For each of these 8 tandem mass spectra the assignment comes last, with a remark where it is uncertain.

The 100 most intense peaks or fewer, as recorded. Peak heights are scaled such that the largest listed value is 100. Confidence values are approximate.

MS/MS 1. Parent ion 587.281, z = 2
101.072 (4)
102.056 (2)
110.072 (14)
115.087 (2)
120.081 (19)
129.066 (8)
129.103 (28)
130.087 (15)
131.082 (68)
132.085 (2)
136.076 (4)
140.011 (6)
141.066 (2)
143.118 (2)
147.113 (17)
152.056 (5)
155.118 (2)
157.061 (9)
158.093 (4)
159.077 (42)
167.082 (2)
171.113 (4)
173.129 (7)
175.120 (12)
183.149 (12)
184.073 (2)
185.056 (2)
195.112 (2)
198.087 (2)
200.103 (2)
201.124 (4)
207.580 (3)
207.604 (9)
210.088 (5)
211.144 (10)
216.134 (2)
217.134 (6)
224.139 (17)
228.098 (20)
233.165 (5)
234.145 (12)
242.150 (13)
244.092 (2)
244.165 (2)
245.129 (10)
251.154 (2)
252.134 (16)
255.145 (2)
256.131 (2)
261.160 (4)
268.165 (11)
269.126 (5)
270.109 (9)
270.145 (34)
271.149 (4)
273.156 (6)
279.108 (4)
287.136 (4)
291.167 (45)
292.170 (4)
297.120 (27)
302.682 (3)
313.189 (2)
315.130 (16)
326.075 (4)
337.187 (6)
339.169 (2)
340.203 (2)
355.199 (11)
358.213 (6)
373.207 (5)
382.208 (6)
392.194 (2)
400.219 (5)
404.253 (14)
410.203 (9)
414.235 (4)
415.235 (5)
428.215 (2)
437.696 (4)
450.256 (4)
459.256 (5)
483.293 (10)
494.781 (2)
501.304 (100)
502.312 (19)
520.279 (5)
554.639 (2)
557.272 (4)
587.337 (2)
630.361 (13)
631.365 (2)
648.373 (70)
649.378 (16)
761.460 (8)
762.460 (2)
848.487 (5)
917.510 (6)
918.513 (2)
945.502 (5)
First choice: SAS[Phospho]SIFPLGSK, 99%
Mods: phosphorylation on S3; Intensity explained: 70%; Protein: UBA domain-containing protein 3 (NCU01150, Q1K754); Protein positions: 159-169; Protein's organism: Neurospora crassa
Peak assignments: immonium F at 120.081, y1-H2O at 129.103, y1-NH3 at 130.087, a2 at 131.082, a2 isotope at 132.085, b2-H2O at 141.066, int. LG-CO at 143.118, y1 at 147.113, b2 at 159.077, int. LG at 171.113, int. SI-CO at 173.129, int. PL-CO at 183.149, int. SI at 201.124, int. PL at 211.144, y2-H2O at 216.134, int. FP-CO at 217.134, b3-H3PO4 at 228.098, int. IF-CO at 233.165, y2 at 234.145, y5-H2O++ at 242.150, int. FP at 245.129, y5++ at 251.154, int. IF at 261.160, int. PLG at 268.165, y3-H2O at 273.156, y3 at 291.167, y3 isotope at 292.170, b4-H3PO4 at 315.130, b3 at 326.075, int. PLGS at 355.199, int. IFP at 358.213, y4 at 404.253, int. FPLG at 415.235, b5-H3PO4 at 428.215, y9-H3PO4++ at 459.256, y5-H2O at 483.293, y10-H3PO4++ at 494.781, y5 at 501.304, y5 isotope at 502.312, y6-H2O at 630.361, y6-H2O isotope at 631.365, y6 at 648.373, y6 isotope at 649.378, y7 at 761.460, y7 isotope at 762.460, y8 at 848.487, y9-H3PO4 at 917.510, y9-H3PO4 isotope at 918.513

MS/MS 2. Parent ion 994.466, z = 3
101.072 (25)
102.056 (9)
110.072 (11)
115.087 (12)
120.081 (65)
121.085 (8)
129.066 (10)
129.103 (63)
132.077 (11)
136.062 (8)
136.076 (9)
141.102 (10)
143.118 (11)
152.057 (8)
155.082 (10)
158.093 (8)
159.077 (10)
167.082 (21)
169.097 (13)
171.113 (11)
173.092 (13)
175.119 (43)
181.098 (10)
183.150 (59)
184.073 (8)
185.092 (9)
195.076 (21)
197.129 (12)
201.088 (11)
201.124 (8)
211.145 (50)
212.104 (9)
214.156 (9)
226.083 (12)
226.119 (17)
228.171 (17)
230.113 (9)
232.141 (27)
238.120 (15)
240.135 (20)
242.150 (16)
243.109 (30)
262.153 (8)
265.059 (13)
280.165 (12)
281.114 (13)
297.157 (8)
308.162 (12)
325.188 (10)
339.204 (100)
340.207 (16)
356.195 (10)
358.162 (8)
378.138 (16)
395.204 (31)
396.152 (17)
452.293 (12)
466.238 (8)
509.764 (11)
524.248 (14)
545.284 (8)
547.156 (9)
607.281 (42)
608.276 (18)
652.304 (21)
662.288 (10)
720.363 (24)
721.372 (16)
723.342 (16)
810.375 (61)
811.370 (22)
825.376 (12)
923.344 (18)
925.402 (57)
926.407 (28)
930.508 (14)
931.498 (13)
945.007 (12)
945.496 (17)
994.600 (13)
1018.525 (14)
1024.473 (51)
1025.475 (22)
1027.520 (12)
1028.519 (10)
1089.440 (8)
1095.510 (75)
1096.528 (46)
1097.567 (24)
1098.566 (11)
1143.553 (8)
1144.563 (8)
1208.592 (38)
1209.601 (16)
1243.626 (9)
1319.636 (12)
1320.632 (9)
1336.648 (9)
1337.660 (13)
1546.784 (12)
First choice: [Gln->pyro-Glu]-QNS[Phospho]TATKEPSVAGTPLQIAVDSAQEYGR, 70%; or [Gln->pyro-Glu]-QNST[Phospho]ATKEPSVAGTPLQIAVDSAQEYGR, 25%
Protein: Phosphatidylserine decarboxylase proenzyme 2 (PSD2, Q1K8E2); Protein positions: 372-399; Protein's organism: Neurospora crassa
Peak assignments for the first candidate: immonium Q at 101.072, immonium E at 102.056, immonium Y at 136.076, y1-NH3 at 158.093, y1 at 175.119, int. AGT-H2O at 212.104, b2 at 226.083, int. AGT at 230.113, y2 at 232.141, int. PLQ at 339.204, int. PLQ isotope at 340.207, y3 at 395.204, b4-H3PO4 at 396.152, y4 at 524.248, b5-H2O at 547.156, y5 at 652.304, y6 at 723.342, y7 at 810.375, b8-H3PO4 at 825.376, b8 at 923.344, y8 at 925.402, y8 isotope at 926.407, y9 at 1024.473, y9 isotope at 1025.475, b10-H2O at 1089.440, y10 at 1095.510, y11 at 1208.592, y11 isotope at 1209.601, y12-NH3 at 1319.636, y12-NH3 isotope at 1320.632, y12 at 1336.648, y12 isotope at 1337.660, y14 at 1546.784

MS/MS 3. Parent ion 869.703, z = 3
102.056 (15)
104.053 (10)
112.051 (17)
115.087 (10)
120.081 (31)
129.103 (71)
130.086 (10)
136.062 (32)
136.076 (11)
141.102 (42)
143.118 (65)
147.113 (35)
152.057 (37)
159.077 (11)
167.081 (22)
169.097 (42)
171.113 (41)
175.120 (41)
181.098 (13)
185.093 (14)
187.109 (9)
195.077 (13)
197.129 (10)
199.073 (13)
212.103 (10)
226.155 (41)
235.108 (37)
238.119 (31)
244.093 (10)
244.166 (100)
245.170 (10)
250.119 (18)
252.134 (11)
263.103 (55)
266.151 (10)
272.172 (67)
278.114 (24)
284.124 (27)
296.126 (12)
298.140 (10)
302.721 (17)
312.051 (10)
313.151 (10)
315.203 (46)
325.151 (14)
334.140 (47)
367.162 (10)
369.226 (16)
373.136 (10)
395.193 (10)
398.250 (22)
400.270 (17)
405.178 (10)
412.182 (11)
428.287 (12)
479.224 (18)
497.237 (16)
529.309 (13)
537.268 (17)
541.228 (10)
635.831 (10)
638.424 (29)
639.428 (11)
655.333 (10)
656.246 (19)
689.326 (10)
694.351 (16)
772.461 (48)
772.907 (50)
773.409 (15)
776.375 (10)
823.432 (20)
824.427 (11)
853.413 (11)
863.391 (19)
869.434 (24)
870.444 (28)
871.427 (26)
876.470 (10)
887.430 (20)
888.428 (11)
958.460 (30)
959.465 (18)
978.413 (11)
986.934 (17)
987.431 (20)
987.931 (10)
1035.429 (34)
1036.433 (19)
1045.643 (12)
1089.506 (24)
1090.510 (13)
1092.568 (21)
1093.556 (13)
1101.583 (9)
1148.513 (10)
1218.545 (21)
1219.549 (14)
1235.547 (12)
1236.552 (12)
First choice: AVES[Phospho]PAPADQEDVEMADNEEKPR, 99%
Mods: phosphorylation on S4; Intensity explained: 23%; Protein: Uncharacterized protein (NCU08509, Q7SC92); Protein positions: 161-183; Protein's organism: Neurospora crassa
Peak assignments: immonium E at 102.056, immonium M at 104.053, a2 at 143.118, b2 at 171.113, y1 at 175.120, y2 at 272.172, y3 at 400.270, y4 at 529.309, b6-H3PO4 at 537.268, y7 at 887.430, y7 isotope at 888.428, y8 at 958.460, y8 isotope at 959.465, y17-NH3++ at 978.413, y17++ at 986.934, y17++ isotope at 987.431, y17++ 2nd isotope at 987.931, y9 at 1089.506, y9 isotope at 1090.510, y10 at 1218.545, y10 isotope at 1219.549

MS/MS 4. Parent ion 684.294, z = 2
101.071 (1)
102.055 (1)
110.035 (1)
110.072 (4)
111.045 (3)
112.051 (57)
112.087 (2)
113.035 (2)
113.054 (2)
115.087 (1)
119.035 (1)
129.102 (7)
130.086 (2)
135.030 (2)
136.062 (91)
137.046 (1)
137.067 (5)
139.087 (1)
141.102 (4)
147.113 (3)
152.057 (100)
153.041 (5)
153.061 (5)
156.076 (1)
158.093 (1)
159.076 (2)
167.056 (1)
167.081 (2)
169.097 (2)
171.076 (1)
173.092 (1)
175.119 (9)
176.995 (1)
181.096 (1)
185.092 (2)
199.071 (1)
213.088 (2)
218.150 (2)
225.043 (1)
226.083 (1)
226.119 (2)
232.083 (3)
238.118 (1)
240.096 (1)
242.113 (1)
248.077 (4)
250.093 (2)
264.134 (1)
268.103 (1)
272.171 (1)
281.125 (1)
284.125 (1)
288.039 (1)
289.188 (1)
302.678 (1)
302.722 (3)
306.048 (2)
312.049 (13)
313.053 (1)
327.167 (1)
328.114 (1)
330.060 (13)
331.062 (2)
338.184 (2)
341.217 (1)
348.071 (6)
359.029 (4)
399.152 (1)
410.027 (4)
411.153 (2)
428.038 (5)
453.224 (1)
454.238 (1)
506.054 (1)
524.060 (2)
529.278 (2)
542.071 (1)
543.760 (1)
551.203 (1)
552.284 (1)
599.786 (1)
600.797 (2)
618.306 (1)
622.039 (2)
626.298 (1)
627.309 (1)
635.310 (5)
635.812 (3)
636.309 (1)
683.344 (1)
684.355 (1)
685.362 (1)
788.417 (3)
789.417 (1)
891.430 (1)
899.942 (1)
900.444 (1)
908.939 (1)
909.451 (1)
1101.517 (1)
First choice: APDDT[Phospho]PSESVAAK, 90%
Mods: phosphorylation on T5; Intensity explained: 8%; Protein: Uncharacterized protein (NCU06851, Q1K8K3); Protein positions: 457-469; Protein's organism: Neurospora crassa
Peak assignments: immonium E at 102.055, y1-H2O at 129.102, y1-NH3 at 130.086, a2 at 141.102, y1 at 147.113, b2 at 169.097, y2 at 218.150, b3 at 284.125, y3 at 289.188, b4 at 399.152, y12-H3PO4++ at 599.786, precursor-H3PO4++ at 635.310, precursor-H3PO4++ isotope at 635.812, precursor-H3PO4++ 2nd isotope at 636.309, y8 at 788.417, y8 isotope at 789.417, y11-H3PO4 at 1101.517

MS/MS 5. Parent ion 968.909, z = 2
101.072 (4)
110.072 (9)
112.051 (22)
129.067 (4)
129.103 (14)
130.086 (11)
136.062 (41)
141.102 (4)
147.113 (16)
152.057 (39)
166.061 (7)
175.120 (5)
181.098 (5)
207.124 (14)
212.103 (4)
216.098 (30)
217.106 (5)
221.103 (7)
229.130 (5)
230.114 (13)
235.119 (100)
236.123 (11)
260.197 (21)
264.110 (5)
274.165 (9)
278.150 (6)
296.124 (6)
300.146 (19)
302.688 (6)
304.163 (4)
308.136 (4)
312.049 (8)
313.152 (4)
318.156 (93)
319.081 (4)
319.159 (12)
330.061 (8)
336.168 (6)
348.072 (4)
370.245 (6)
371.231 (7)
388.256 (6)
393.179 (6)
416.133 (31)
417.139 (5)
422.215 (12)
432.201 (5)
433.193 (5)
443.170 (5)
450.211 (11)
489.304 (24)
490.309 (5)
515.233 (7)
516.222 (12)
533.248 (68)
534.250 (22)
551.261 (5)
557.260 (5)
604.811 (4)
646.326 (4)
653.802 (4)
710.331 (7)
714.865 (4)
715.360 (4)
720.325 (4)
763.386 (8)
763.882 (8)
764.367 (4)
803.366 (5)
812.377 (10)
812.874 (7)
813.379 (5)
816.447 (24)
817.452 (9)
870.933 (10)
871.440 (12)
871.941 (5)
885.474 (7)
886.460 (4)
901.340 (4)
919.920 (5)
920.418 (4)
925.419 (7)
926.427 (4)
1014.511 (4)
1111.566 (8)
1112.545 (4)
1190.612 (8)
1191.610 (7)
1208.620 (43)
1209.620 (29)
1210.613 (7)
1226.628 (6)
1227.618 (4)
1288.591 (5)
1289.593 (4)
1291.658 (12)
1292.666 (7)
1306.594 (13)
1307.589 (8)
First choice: TNPHT[Phospho]PPES[Phospho]PTETQIK, 99%
Mods: phosphorylation on T5 and phosphorylation on S9; Intensity explained: 44%; Protein: HAD-superfamily hydrolase (cut-1, V5IM63); Protein positions: 19-34; Protein's organism: Neurospora crassa
Peak assignments: immonium Q at 101.072, immonium H at 110.072, y1-H2O at 129.103, y1-NH3 at 130.086, y1 at 147.113, b2 at 216.098, y2 at 260.197, b3-NH3 at 296.124, b3 at 313.152, y3-H2O at 370.245, y3-NH3 at 371.231, y3 at 388.256, int. PHT[Phospho] at 416.133, int. PHT[Phospho] isotope at 417.139, a4 at 422.215, b4-H2O at 432.201, b4 at 450.211, y4 at 489.304, y4 isotope at 490.309, b5-H3PO4 at 533.248, b5-H3PO4 isotope at 534.250, int. PTETQ at 557.260, y11-H3PO4++ at 604.811, y11++ at 653.802, y14-H3PO4++ at 812.377, y14-H3PO4++ isotope at 812.874, y14-H3PO4++ 2nd isotope at 813.379, y7 at 816.447, y7 isotope at 817.452, y8-H3PO4 at 885.474, precursor-H3PO4++ at 919.920, precursor-H3PO4++ isotope at 920.418, y9-H3PO4 at 1014.511, y10-H3PO4 at 1111.566, y11-H3PO4 at 1208.620, y11-H3PO4 isotope at 1209.620, y11-H3PO4 2nd isotope at 1210.613, y11-H2O at 1288.591, y11-H2O isotope at 1289.593, y11 at 1306.594, y11 isotope at 1307.589

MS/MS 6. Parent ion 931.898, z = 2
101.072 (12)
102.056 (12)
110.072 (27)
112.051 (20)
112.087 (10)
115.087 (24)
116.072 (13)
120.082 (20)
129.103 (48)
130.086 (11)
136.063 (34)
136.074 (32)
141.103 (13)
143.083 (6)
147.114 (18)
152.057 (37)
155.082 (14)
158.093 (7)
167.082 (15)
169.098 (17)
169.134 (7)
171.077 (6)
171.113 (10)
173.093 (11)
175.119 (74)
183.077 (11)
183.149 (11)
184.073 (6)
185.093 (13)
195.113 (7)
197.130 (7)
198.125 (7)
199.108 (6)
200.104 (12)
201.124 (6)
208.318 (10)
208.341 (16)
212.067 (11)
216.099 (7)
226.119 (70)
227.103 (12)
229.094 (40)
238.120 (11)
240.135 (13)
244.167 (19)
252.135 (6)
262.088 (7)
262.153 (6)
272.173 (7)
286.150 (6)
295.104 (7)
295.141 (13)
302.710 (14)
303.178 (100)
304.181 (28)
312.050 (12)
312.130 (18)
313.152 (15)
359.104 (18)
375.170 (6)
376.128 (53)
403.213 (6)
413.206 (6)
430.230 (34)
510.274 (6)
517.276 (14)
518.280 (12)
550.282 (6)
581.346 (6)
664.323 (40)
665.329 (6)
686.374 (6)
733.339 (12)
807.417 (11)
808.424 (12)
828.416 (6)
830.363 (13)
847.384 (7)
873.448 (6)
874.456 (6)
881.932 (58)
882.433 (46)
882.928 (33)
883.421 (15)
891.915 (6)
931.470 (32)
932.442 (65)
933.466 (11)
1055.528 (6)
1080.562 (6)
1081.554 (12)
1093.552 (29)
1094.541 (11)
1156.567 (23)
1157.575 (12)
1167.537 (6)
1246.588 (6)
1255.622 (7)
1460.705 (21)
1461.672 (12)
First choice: NNM[Oxidation]LNS[Phospho]PPAHFNPQSV, 90%
Mods: oxidation on M3 and phosphorylation on S6; Intensity explained: 16%; Protein: Serine/threonine-protein phosphatase (pzl-1, V5IQF0); Protein positions: 516-531; Protein's organism: Neurospora crassa
Peak assignments: immonium Q at 101.072, immonium H at 110.072, immonium F at 120.082, b2-NH3 at 212.067, b2 at 229.094, b3-CH4SO at 312.130, b3-NH3 at 359.104, b3 at 376.128, y4-NH3 at 413.206, y4 at 430.230, y7 at 828.416, y10 at 1093.552

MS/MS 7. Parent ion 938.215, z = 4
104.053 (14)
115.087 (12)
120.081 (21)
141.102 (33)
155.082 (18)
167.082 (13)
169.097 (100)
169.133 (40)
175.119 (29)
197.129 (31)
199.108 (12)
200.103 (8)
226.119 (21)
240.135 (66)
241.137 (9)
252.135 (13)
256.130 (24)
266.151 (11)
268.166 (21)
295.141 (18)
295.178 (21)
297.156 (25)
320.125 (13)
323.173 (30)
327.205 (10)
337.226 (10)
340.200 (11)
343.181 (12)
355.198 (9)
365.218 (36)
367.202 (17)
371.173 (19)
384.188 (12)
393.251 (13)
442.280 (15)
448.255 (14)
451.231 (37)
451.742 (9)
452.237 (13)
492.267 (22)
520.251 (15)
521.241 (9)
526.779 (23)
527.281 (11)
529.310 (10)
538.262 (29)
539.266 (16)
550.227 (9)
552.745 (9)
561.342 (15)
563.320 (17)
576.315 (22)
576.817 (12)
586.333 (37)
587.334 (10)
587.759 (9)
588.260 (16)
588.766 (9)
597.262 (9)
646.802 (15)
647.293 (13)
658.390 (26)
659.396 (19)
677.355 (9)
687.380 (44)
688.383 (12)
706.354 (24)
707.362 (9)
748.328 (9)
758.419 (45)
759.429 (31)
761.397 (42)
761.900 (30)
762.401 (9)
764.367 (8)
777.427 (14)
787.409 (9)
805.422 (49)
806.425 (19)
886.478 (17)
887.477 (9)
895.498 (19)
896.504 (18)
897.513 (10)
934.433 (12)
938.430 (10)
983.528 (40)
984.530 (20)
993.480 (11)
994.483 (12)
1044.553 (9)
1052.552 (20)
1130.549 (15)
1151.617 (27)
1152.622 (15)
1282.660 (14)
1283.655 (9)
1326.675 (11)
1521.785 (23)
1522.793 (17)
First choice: FDGFTPTPAPVPVPGPAQSPAVPAAMVS[Phospho]PQATGSGPIR, 90%
Mods: phosphorylation on S28; Intensity explained: 61%; Protein: EF hand domain-containing protein (NCU09469, Q7SC12); Protein positions: 107-144; Protein's organism: Neurospora crassa
Peak assignments: immonium M at 104.053, immonium F at 120.081, y1 at 175.119, int. GPA at 226.119, int. PAA at 240.135, int. PAA isotope at 241.137, int. PGP at 252.135, int. SPA at 256.130, int. PAP at 266.151, int. APV at 268.166, int. PAQ at 297.156, b3 at 320.125, int. PGPA at 323.173, int. SPAV at 355.198, int. PAPV at 365.218, int. PAAM at 371.173, int. PAQS at 384.188, int. PVPV at 393.251, y4 at 442.280, int. PVPGP at 448.255, int. PGPAQ at 451.231, int. PGPAQ isotope at 452.237, y10++ at 492.267, y11-H3PO4++ at 526.779, y11-H3PO4++ isotope at 527.281, y5 at 529.310, int. PGPAQS at 538.262, int. PGPAQS isotope at 539.266, b5-H2O at 550.227, int. PAPVPV at 561.342, int. PTPAPV at 563.320, y12-H3PO4++ at 576.315, y12-H3PO4++ isotope at 576.817, y6 at 586.333, y6 isotope at 587.334, y14-H3PO4++ at 677.355, y7 at 687.380, y7 isotope at 688.383, b7-H2O at 748.328, y8 at 758.419, y8 isotope at 759.429, y16-H3PO4++ at 761.397, y16-H3PO4++ isotope at 761.900, y16-H3PO4++ 2nd isotope at 762.401, y9 at 886.478, y9 isotope at 887.477, b9 at 934.433, y10 at 983.528, y10 isotope at 984.530, y11-H3PO4 at 1052.552, b11 at 1130.549, y12-H3PO4 at 1151.617, y12-H3PO4 isotope at 1152.622, y13-H3PO4 at 1282.660, y13-H3PO4 isotope at 1283.655, b13 at 1326.675, y16-H3PO4 at 1521.785, y16-H3PO4 isotope at 1522.793

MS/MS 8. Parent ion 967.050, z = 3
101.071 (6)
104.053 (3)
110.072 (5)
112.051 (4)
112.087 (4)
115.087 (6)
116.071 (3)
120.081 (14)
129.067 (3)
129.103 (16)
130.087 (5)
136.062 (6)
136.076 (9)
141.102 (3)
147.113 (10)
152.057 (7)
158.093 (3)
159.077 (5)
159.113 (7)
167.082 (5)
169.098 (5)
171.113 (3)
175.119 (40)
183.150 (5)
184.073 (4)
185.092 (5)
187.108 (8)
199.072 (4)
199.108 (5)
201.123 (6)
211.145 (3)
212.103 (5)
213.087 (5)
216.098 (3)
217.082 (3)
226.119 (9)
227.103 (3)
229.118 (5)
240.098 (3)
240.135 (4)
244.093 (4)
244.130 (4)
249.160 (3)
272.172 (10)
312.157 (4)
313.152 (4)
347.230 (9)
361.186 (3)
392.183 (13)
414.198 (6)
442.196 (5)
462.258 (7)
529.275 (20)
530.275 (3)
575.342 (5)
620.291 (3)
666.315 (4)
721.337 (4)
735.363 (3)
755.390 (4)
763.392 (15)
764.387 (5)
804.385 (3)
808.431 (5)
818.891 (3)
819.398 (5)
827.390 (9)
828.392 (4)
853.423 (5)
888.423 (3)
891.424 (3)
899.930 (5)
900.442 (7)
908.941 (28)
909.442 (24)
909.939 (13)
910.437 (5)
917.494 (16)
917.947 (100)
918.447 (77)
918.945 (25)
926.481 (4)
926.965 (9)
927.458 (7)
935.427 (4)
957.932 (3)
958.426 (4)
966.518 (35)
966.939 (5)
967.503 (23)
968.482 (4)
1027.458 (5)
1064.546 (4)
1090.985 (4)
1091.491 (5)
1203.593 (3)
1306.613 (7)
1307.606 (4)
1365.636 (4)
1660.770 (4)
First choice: SGVSEDGDEQDRDPSTS[Phospho]TEPM[Oxidation]FNFR, 20%; or SGVSEDGDEQDRDPSTST[Phospho]EPM[Oxidation]FNFR, 20%; or SGVS[Phospho]EDGDEQDRDPSTSTEPM[Oxidation]FNFR, 5%; or SGVSEDGDEQDRDPS[Phospho]TSTEPM[Oxidation]FNFR, 5%; or something unlisted, 50%
Peak assignments for the first candidate: immonium Q at 101.071, immonium M at 104.053, immonium R-NH3 at 112.087, immonium F at 120.081, y1-NH3 at 158.093, y1 at 175.119, b3-H2O at 226.119, b3 at 244.130, b4-H2O at 313.152, y6++ at 414.198, b5-H2O at 442.196, y6-CH4SO at 763.392, y6 at 827.390, y6 isotope at 828.392

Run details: The sample was obtained from Neurospora crassa. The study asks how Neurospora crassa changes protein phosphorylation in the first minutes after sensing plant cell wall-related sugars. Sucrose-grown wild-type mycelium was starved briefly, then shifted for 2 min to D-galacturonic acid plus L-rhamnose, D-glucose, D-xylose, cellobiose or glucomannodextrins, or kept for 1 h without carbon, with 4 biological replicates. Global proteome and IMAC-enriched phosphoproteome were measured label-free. Digest: trypsin. Tandem mass spectra were obtained on Q Exactive.